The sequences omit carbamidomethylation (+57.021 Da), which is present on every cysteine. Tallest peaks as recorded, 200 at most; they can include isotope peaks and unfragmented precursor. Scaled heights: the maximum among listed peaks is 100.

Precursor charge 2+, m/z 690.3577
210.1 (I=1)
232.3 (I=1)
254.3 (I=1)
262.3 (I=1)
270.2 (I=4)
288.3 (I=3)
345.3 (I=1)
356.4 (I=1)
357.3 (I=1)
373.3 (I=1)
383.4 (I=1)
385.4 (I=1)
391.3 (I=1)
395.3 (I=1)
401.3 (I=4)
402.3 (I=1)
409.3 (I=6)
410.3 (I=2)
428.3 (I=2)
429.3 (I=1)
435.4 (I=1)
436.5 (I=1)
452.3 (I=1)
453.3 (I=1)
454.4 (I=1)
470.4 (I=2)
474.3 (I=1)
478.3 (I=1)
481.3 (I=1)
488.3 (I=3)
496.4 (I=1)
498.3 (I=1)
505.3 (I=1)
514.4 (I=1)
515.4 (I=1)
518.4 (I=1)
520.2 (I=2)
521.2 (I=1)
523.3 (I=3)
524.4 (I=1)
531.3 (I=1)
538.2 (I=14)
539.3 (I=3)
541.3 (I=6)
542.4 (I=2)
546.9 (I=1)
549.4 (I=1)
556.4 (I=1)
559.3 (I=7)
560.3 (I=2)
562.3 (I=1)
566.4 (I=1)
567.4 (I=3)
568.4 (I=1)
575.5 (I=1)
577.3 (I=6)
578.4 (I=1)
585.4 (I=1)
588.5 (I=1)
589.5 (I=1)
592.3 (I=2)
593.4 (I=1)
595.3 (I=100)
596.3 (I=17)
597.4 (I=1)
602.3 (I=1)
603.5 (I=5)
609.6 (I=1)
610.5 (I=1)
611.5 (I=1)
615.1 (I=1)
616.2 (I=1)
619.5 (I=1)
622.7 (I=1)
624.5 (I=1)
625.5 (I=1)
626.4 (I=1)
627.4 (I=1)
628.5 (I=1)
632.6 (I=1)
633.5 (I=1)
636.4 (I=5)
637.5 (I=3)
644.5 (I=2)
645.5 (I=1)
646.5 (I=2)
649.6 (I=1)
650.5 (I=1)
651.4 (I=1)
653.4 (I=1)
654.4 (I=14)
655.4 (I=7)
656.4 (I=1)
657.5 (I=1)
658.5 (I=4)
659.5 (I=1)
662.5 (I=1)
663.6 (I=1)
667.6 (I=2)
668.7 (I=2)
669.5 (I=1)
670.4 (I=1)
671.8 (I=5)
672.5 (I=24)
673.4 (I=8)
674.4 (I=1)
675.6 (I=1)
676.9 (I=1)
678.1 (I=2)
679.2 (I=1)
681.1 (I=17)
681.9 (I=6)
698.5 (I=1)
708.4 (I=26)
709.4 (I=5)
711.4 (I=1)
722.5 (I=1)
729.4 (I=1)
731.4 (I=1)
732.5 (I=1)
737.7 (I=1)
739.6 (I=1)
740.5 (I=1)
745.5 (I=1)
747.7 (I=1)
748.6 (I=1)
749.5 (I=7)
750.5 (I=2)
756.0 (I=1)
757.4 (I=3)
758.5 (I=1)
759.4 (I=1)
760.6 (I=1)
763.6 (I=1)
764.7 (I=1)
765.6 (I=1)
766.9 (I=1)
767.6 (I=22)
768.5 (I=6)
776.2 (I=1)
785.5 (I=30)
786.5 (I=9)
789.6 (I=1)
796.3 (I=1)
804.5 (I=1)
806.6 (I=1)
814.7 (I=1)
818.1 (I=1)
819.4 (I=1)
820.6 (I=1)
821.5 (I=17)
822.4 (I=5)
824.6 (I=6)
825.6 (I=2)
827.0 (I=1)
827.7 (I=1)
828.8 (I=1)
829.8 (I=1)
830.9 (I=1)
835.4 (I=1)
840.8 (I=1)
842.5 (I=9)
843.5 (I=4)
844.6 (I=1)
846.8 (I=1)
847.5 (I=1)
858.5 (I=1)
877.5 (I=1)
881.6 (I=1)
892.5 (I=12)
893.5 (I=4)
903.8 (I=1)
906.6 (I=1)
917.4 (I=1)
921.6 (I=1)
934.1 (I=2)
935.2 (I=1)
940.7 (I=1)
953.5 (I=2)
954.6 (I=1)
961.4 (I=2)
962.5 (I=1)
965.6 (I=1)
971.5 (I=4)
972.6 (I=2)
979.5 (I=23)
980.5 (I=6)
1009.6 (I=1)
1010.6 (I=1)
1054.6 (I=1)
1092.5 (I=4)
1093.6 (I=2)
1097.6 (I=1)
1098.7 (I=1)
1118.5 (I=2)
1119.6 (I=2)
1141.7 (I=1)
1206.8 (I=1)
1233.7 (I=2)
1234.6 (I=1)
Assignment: SSLLSALLGEM[Oxidation]DK - 0.99
PTMs: oxidation on M11; Formula: C58H102N14O22S; Share of listed intensity explained: 74%; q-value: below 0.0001
Peak assignments: b3-H2O = 270.2, b3 = 288.3, b4 = 401.3, b4 iso1 = 402.3, y3 = 409.3, y3 iso1 = 410.3, b5-H2O = 470.4, b5 = 488.3, y4 = 538.2, y4 iso1 = 539.3, b6-H2O = 541.3, b6-H2O iso1 = 542.4, b6 = 559.3, b6 iso1 = 560.3, y5-H2O = 577.3, y5-H2O iso1 = 578.4, y5 = 595.3, y5 iso1 = 596.3, y11 2+ = 603.5, b7-H2O = 654.4, b7-H2O iso1 = 655.4, b7 = 672.5, b7 iso1 = 673.4, p-H2O 2+ = 681.1, y6 = 708.4, y6 iso1 = 709.4, b8-H2O = 767.6, b8-H2O iso1 = 768.5, b8 = 785.5, b8 iso1 = 786.5, y7 = 821.5, y7 iso1 = 822.4, b9-H2O = 824.6, b9-H2O iso1 = 825.6, b9 = 842.5, b9 iso1 = 843.5, y8 = 892.5, y8 iso1 = 893.5, y9-H2O = 961.4, y9-H2O iso1 = 962.5, b10 = 971.5, b10 iso1 = 972.6, y9 = 979.5, y9 iso1 = 980.5, y10 = 1092.5, y10 iso1 = 1093.6, b11 = 1118.5, b11 iso1 = 1119.6, b12 = 1233.7, b12 iso1 = 1234.6

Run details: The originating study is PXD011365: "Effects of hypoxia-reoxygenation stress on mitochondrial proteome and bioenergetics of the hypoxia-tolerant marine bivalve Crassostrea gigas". Origin (species): Magallana gigas. Sample details: material: gill mitochondria; extract: phosphoprotein-enriched mitochondrial proteins. Cleavage enzyme: trypsin. Fragment tolerance: 0.5 m/z.